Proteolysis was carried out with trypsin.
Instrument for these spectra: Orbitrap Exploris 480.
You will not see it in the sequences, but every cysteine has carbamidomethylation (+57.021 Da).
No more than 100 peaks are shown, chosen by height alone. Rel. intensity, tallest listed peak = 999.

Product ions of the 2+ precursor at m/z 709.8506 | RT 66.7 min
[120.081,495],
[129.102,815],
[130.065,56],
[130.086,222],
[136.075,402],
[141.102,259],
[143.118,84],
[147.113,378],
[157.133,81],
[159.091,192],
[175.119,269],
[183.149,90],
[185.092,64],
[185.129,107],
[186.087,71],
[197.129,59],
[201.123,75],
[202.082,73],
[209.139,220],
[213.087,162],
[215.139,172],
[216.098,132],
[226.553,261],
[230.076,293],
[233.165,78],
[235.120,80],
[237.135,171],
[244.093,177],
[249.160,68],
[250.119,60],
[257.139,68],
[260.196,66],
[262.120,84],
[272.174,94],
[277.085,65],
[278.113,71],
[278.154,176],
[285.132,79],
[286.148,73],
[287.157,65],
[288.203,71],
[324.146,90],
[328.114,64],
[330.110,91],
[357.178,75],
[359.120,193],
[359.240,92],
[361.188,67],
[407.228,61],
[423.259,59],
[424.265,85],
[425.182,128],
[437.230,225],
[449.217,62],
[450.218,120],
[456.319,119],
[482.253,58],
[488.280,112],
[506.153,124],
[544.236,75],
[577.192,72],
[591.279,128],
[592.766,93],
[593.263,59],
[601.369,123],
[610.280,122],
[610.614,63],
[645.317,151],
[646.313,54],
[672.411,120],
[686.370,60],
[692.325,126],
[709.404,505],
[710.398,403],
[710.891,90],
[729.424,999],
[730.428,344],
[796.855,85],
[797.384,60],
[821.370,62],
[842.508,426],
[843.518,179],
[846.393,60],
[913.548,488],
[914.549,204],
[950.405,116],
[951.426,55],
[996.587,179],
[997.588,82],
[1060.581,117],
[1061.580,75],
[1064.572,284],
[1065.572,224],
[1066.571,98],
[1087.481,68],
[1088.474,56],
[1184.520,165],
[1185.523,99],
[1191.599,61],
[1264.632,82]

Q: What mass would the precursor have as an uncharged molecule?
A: 1417.687 Da, obtained as 2 × (m/z − 1.00728).

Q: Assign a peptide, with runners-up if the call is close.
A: NDEM[Oxidation]ALGAIEAIR (near certain, 99%)

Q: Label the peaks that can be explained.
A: {"729.424": "y7", "913.548": "y9", "842.508": "y8", "730.428": "y7 M+1", "230.076": "b2", "175.119": "y1", "914.549": "y9 M+1", "359.120": "b3", "996.587": "y10-CH4SO", "843.518": "y8 M+1", "506.153": "b4", "601.369": "y5", "1060.581": "y10", "488.280": "y4", "359.240": "y3", "997.588": "y10-CH4SO M+1", "1061.580": "y10 M+1", "202.082": "a2", "577.192": "b5", "288.203": "y2"}

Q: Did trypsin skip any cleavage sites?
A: No.

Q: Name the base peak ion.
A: At m/z 729.424: y7, corresponding to the last 7 residues (GAIEAIR), charge 1+.